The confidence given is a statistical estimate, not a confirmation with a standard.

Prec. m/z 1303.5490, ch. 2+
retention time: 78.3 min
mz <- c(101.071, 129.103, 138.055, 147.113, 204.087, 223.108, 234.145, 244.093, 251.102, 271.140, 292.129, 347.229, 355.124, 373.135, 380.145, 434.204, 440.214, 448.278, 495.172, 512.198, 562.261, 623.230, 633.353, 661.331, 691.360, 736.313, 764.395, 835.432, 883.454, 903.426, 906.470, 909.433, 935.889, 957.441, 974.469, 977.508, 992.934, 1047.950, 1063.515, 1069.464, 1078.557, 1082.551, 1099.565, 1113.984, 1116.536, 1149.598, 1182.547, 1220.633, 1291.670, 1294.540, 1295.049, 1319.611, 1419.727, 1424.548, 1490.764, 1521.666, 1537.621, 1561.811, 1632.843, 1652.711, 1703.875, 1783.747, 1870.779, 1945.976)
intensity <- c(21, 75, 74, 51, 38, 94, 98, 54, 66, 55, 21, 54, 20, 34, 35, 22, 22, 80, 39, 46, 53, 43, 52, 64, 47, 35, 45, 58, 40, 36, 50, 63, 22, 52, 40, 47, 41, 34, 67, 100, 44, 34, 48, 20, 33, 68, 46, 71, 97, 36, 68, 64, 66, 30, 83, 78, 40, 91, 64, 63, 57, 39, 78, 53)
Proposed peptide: SYEDQLSMMSDHLC(cam)SMNETLSK (99%)
Molecular formula: C105H168N28O41S4; Monoisotopic mass: 2605.0805 Da; Error: +1.1 ppm; Share of listed intensity explained: 48%; Cleavages seen: 17 of 21; Source protein: Protein phosphatase 1 regulatory subunit 21 (PPP1R21, Q6ZMI0); Organism: Homo sapiens; Observed mass: 2605.083 Da; Residues whose order the peaks leave open: S1-Y2, S10-D11, S15-M16, N17-E18
Interpreted peaks: 101.071 [imm Q] | 129.103 [y1-H2O] | 147.113 [y1] | 223.108 [a2] | 234.145 [y2] | 244.093 [internal DQ] | 251.102 [b2] | 347.229 [y3] | 355.124 [internal EDQ-H2O] | 373.135 [internal EDQ] | 380.145 [b3] | 448.278 [y4] | 495.172 [b4] | 623.230 [b5] | 691.360 [y6] | 736.313 [b6] | 909.433 [y8] | 935.889 [y16++] | 1047.950 [y18-NH3++] | 1069.464 [y9] | 1113.984 [y19++] | 1182.547 [y10] | 1294.540 [prec-H2O++] | 1295.049 [prec-H2O++ isotope] | 1319.611 [y11] | 1424.548 [b12] | 1521.666 [y13] | 1537.621 [b13] | 1652.711 [y14] | 1783.747 [y15] | 1870.779 [y16]

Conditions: Origin (species): Homo sapiens. Sample details: material: kidney tissue; method: LC-MS/MS, Q Exactive HF. enzyme=trypsin. Fragmentation type: HCD.